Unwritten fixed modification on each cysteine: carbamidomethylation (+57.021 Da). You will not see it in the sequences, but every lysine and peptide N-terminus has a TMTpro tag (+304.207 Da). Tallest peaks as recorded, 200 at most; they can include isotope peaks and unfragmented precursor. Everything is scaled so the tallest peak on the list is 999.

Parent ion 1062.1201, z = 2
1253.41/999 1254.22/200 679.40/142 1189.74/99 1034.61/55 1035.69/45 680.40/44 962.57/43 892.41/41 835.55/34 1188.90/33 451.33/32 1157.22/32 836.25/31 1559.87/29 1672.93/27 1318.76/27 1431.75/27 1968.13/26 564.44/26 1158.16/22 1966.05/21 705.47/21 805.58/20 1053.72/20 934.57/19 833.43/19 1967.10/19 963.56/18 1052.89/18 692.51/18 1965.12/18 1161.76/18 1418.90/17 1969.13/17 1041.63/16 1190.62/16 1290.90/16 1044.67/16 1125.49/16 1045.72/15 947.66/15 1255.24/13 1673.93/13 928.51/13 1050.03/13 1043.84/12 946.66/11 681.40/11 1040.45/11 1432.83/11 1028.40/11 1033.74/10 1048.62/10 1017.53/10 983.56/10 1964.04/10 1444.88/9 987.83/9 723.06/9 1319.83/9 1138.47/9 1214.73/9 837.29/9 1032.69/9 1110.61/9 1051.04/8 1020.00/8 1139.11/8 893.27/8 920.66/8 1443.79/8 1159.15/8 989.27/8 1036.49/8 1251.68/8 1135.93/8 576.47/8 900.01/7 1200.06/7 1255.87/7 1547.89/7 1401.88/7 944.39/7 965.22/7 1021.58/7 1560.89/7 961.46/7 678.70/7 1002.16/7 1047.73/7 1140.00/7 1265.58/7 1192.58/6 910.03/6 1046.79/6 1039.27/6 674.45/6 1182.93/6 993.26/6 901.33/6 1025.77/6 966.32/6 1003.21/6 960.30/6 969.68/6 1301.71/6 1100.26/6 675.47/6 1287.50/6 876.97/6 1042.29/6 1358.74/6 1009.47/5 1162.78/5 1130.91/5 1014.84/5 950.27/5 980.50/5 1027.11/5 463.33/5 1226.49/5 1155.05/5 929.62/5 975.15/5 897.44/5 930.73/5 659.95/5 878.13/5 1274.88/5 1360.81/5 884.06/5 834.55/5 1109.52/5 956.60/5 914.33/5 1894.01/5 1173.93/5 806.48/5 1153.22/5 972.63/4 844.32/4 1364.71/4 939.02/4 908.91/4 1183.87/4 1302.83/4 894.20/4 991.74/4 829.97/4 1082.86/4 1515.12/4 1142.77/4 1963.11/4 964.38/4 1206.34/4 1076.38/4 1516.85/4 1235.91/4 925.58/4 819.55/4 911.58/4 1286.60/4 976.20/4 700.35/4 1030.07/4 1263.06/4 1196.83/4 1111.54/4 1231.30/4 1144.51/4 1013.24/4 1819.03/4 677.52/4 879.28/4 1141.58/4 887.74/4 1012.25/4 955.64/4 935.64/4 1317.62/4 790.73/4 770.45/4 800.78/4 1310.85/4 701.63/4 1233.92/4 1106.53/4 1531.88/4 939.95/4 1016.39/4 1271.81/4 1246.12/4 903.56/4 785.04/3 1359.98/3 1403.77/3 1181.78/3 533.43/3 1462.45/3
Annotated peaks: y1 +K = 451.33 | y2 +L = 564.44 | b4 = 705.47 | b6 +QE = 962.57 | b8 +VQ = 1189.74 | b9 +E = 1318.76 | b10 +L = 1431.75 | b11 +Q = 1559.87 | b12 +L = 1672.93 | b6 13C = 963.56 | b8 13C = 1190.62 | b9 13C = 1319.83 | b10 13C = 1432.83 | b11 13C = 1560.89 | b12 13C = 1673.93
Plausible peptides: {"GTLEQEVQELQLK": 0.99}
Monoisotopic mass: 2122.2131 Da
Precursor mass error: +5.9 ppm
Explained intensity: 12%
Source protein: A-kinase anchor protein 9 (AKAP9, Q99996)
Taxon: Homo sapiens
Precursor neutral mass: 2122.226 Da
Order taken from the database: G1-E4, Q5-E6, V7-Q8

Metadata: Origin (species): Homo sapiens. Experimental condition: strain: HEK293A; material: cells; extract: streptavidin pulldown of biotinylated proteins; multiplexed conditions: Galphaq(Q209L)-TurboID, Galphaq(wild type)-TurboID, TurboID-CaaX control. The peptides come from proteins digested with trypsin. Spectra were acquired by CID fragmentation; the instrument was Orbitrap Fusion. Expect fragment mass errors of up to 0.5 m/z.